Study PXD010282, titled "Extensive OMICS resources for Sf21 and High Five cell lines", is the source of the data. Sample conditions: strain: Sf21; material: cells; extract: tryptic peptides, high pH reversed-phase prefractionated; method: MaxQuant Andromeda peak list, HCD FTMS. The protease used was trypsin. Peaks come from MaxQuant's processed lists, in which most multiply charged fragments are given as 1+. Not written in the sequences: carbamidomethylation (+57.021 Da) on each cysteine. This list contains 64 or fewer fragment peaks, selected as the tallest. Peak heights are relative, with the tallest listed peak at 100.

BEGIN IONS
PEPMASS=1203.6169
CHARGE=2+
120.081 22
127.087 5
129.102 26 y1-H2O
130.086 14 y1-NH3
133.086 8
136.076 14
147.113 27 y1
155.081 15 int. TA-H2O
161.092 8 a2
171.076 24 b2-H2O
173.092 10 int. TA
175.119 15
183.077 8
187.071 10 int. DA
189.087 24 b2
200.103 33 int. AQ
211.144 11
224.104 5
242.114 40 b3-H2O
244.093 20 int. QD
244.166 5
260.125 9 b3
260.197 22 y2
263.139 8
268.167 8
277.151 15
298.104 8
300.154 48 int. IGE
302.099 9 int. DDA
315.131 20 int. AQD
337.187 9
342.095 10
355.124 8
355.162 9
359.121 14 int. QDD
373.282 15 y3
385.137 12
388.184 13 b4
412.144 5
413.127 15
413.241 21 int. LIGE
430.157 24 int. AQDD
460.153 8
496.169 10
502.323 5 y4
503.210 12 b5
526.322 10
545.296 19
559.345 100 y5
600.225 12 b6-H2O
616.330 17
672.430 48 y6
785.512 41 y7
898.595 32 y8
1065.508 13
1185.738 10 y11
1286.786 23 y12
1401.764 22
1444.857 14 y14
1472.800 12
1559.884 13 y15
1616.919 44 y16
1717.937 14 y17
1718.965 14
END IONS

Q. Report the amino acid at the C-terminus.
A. Lysine [K].

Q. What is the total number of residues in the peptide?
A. Its length is 24 residues.

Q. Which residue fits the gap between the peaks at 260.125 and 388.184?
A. The gap is 128.059, which matches glutamine (Q), residue mass 128.059.

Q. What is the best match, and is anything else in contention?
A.
- STAQDDATGDGTTSTVLLIGELLK (99%)

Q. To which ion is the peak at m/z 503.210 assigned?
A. m/z 503.210 is identified as b5, representing the first 5 residues (STAQD), charge 1+.